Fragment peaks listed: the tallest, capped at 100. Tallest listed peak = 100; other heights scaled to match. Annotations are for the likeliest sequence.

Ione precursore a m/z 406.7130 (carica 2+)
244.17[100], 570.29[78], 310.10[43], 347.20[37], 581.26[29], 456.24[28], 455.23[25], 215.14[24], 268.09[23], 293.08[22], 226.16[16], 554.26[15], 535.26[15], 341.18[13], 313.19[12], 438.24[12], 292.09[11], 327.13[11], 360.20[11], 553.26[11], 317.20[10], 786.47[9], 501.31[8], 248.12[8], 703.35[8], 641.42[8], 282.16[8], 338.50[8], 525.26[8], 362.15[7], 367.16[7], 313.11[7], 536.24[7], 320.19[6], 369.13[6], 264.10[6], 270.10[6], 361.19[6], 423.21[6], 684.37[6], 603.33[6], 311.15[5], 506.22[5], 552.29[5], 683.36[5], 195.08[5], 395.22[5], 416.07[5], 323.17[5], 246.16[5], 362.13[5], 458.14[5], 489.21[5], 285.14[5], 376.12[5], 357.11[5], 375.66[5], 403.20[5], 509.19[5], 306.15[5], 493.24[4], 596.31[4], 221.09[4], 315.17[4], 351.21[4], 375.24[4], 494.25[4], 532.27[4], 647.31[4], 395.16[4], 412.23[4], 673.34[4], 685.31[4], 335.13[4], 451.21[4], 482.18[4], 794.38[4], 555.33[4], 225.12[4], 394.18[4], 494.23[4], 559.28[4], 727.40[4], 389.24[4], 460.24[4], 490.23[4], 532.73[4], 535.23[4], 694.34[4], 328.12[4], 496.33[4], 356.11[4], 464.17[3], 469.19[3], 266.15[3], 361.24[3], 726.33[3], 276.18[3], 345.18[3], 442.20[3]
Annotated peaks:
  244.17 y2+
  456.24 y4+
  570.29 y5+
  683.36 y6+
  226.16 y2-H2O+
  341.18 y3-H2O+
  438.24 y4-H2O+
  552.29 y5-H2O+
  553.26 y5-NH3+
  215.14 a2+
  327.13 internal-NPD
Sequence: EINPDPK (95%)
Mods: none; Formula: C35H57N9O13; Monoisotopic mass: 811.4076 Da; Share of listed intensity explained: 33%; Cleavages seen: 4 of 6; From protein: Small ribosomal subunit protein uS7 (rpsG, Q57CQ4); Protein positions: 11-17; Order taken from the database: P4-D5, P6-K7

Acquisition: This sample is of Brucella abortus origin. Cells lysed with DDM buffer and sonicated; avidin blocking; MpcA-StrepTag affinity purification on MagStrep XT beads; FASP tryptic digestion; LC-MS/MS on a timsTOF Pro. Enzyme: trypsin. Acquisition was done on timsTOF Pro.